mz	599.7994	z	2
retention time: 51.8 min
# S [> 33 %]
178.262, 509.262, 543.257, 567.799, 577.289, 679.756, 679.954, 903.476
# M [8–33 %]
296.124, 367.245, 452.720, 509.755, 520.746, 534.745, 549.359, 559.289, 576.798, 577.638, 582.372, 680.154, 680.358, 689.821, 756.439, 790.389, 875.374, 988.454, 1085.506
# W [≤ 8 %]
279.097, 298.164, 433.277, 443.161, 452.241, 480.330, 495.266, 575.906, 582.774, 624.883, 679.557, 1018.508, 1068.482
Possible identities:
1) IPIREFM(+15.99)NY (0.99)
Formula: C55H83N13O15S | Calculated monoisotopic mass: 1197.5852 Da | Backbone bonds with an ion: 7 of 8 | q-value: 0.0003 | Protein: cGMP-inhibited 3',5'-cyclic phosphodiesterase 3A (PDE3A, Q14432) | Residues: 730-738 | Organism: Homo sapiens | Measured neutral mass: 1197.584 Da | Order not shown by the fragments: E5-F6
Annotation: {"y2": 296.124, "y3": 443.161, "y6": 875.374, "y7": 988.454, "y8": 1085.506, "y8++": 543.257, "b4": 480.330, "b6": 756.439, "b7": 903.476, "b7++": 452.241, "b8++": 509.262, "y2-NH3": 279.097, "y8-NH3": 1068.482, "y8-NH3++": 534.745, "parent-CH4SO++": 567.799, "internal PIR": 367.245, "internal PIREFM(+15.99)": 790.389}

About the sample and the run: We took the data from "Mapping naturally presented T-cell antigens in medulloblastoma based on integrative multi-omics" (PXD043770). Sample: Homo sapiens. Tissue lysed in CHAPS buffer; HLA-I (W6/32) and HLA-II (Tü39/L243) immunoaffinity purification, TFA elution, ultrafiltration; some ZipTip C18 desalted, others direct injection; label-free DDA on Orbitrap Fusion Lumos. The sample: material: brain tumor tissue; clinical group: medulloblastoma; extract: HLA class I immunoprecipitation (W6/32). Enzyme: none (no digestion step). MS/MS on Orbitrap Fusion Lumos, fragmentation by CID.